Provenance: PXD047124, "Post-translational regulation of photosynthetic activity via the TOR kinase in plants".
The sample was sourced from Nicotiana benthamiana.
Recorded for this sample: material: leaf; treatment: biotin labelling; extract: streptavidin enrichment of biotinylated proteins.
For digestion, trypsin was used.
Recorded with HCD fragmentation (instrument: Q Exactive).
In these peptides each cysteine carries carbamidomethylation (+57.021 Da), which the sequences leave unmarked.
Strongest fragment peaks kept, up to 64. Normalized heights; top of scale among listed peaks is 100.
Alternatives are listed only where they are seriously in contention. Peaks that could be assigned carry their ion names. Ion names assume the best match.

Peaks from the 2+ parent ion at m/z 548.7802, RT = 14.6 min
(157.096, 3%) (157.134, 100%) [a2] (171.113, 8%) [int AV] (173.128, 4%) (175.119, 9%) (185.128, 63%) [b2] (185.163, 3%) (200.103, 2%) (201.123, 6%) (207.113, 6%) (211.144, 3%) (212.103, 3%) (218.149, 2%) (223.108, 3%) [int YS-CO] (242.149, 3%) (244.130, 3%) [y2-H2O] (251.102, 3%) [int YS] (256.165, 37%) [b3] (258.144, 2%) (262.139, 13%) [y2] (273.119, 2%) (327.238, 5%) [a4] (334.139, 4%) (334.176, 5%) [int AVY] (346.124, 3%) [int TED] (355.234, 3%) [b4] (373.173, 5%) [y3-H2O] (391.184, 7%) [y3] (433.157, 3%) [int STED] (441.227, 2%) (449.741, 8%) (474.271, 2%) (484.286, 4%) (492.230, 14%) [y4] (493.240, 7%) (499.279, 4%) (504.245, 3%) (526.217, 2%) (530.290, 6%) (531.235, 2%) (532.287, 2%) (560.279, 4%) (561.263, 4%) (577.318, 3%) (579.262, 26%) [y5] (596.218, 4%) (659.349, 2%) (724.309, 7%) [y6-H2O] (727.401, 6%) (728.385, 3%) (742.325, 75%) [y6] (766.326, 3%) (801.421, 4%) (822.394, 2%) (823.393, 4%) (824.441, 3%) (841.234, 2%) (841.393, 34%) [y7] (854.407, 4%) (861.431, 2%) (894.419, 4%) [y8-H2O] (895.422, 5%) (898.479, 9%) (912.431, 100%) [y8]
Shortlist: {"AIAVYSTEDK": "99%"}
Modifications: none
Elemental formula: C48H77N11O18
Calculated mass: 1095.5448 Da
Precursor error: +0.9 ppm
Matched intensity: 77%
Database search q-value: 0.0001
Source protein: Superoxide dismutase copper chaperone (LOC104219749, A0A1U7VLA2)